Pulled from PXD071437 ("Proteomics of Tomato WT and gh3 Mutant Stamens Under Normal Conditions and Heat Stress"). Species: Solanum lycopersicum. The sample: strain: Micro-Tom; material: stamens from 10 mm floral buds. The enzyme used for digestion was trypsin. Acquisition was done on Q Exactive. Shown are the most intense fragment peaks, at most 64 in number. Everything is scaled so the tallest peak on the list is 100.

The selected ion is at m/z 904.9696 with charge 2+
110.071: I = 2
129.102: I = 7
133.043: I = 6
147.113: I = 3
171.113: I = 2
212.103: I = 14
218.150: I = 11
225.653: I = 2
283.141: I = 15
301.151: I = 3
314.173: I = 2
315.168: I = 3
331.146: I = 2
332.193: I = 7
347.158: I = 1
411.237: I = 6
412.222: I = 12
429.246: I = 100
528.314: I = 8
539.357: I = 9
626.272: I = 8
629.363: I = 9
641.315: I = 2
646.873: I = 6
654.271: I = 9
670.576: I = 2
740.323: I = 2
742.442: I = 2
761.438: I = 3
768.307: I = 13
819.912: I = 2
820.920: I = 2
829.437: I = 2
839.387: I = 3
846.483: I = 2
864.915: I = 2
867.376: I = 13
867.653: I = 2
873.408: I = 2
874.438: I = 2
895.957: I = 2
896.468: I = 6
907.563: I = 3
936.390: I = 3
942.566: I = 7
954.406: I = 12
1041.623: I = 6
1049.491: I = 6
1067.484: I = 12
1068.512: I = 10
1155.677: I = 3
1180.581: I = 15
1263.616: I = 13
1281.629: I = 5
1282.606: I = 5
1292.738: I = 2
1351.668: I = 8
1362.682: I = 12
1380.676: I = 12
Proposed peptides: {"GLC(cam)ADHNVSLITVPNAK": 0.99}
Elemental formula: C77H129N23O25S | Precursor mass error: -0.2 ppm | Share of listed intensity explained: 86% | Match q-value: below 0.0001 | From protein: 40S ribosomal protein S12 (LOC101247070, A0A3Q7FAA3) | Protein positions: 79-95 | Protein's organism: Solanum lycopersicum | Observed mass: 1807.925 Da | Residues the ladder does not order: G1-L2, A4-D5
Fragment assignments:
429.246  y4
283.141  int PNA
1180.581  b11
212.103  int PN
867.376  b8
1263.616  b12-H2O
768.307  b7
412.222  y4-NH3
954.406  b9
1380.676  b13
1362.682  b13-H2O
1067.484  b10
218.150  y2
654.271  b6
629.363  y6
626.272  a6
528.314  y5
942.566  y9
332.193  y3
129.102  y1-H2O
411.237  y4-H2O
896.468  precursor-NH3++
646.873  y12++
133.043  Imm-C(cam)
1049.491  b10-H2O
1041.623  y10
1281.629  b12
839.387  a8
301.151  int NVS
936.390  b9-H2O
1155.677  y11
315.168  y3-NH3
147.113  y1
742.442  y7
1292.738  y12
895.957  precursor-H2O++
819.912  y15++
641.315  b12++
110.071  Imm-H
331.146  b3
171.113  b2